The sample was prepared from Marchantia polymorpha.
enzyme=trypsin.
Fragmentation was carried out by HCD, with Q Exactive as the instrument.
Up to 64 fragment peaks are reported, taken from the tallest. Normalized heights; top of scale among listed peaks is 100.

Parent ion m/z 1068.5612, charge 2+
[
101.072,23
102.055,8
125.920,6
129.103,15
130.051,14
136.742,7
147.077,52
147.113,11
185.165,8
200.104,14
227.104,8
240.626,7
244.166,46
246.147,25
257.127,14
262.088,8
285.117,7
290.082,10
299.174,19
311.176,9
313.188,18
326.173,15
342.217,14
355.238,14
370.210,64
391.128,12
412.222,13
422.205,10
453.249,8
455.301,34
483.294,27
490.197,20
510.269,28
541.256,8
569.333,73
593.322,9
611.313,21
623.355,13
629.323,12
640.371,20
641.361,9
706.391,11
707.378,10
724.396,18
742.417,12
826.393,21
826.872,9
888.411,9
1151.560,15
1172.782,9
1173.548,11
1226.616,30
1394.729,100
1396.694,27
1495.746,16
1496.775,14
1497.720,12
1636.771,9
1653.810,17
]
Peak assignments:
- y14, 1394.729
- y5, 569.333
- b4, 370.210
- y2, 244.166
- a5, 455.301
- y12, 1226.616
- b5, 483.294
- immonium Q, 101.072
- y6, 640.371
- QGI internal, 299.174
- b3, 313.188
- b8-18, 724.396
- y17, 1653.810
- y15, 1495.746
- y1-18, 129.103
- PEV internal, 326.173
- AQ internal, 200.104
- a4, 342.217
- AQG internal, 257.127
- b16, 1496.775
- b7-18, 623.355
- b8, 742.417
- y1, 147.113
- b7, 641.361
- immonium E, 102.055
- PE internal, 227.104
ID: LAQGISATPAPTSETAAPEVPK
Posterior probability: 90%
Calculated monoisotopic mass: 2135.1110 Da
Precursor mass error: -1.5 ppm
Share of listed intensity explained: 59%
Backbone bonds with an ion: 10 of 21
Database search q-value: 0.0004
Source protein: Ribosomal protein L19 (AXG93_1062s1260, A0A176W4P0)
Protein positions: 181-202
Neutral mass: 2135.108 Da
Stretches of unproven order: L1-Q3, S6-A7, P9-A10, P11-A16, P18-V20